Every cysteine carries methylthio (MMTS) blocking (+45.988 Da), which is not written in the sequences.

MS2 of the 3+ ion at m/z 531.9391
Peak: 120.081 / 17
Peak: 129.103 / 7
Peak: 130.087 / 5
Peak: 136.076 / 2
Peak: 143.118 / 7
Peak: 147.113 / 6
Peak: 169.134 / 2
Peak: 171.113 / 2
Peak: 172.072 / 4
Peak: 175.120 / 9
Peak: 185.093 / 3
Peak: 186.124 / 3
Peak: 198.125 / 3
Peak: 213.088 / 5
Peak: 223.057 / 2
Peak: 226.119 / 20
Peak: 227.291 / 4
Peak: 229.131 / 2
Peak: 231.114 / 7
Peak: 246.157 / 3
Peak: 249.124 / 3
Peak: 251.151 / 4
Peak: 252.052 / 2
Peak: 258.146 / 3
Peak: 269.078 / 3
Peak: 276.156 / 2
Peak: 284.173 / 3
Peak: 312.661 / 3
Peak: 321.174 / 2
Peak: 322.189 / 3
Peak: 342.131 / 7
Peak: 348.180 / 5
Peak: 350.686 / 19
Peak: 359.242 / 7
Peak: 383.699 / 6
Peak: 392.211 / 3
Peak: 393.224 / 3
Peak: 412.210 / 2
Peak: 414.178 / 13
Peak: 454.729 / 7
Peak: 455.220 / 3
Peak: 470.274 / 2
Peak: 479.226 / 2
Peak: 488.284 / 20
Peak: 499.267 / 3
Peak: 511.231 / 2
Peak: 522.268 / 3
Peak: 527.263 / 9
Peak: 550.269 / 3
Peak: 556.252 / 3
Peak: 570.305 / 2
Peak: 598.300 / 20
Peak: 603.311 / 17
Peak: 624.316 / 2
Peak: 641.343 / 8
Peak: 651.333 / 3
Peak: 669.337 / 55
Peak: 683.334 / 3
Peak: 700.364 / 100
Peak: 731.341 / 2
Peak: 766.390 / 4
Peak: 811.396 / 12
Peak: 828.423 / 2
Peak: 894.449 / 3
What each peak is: 175.120 is y1 +R; 246.157 is y2 +A; 359.242 is y3 +I; 488.284 is y4 +E; 603.311 is y5 +D; 700.364 is y6 +P; 350.686 is y6^2; 828.423 is y7 +Q; 414.178 is b3 +FEH; 527.263 is b4 +L; 598.300 is b5 +A; 669.337 is b6 +A; 766.390 is b7 +P; 383.699 is b7^2; 894.449 is b8 +Q; 229.131 is y2-17; 470.274 is y4-18; 683.334 is y6-17; 811.396 is y7-17; 454.729 is y8-17^2; 651.333 is b6-18; 249.124 is a2; 499.267 is a4; 570.305 is a5; 641.343 is a6; 185.093 is int PD-28; 198.125 is int PQ-28; 213.088 is int PD; 226.119 is int PQ; 251.151 is int HL; 322.189 is int HLA; 342.131 is int PDE; 393.224 is int HLAA; 120.081 is imm(F)
Suggested sequence: FEHLAAPQPDEIAR
P(correct): 0.99
Other candidates: none
Mods: none
Theoretical neutral mass: 1592.7947 Da
Matched intensity: 80%

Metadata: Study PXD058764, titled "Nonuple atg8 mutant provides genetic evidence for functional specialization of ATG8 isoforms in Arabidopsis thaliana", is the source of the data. The sample was taken from Arabidopsis thaliana. Sample details: strain: Col-0; material: seedlings, 7-day-old; extract: streptavidin pull-down of biotinylated proteins, on-bead trypsin digest. Digest: trypsin. Fragmentation by HCD; spectra measured on Orbitrap Exploris 480.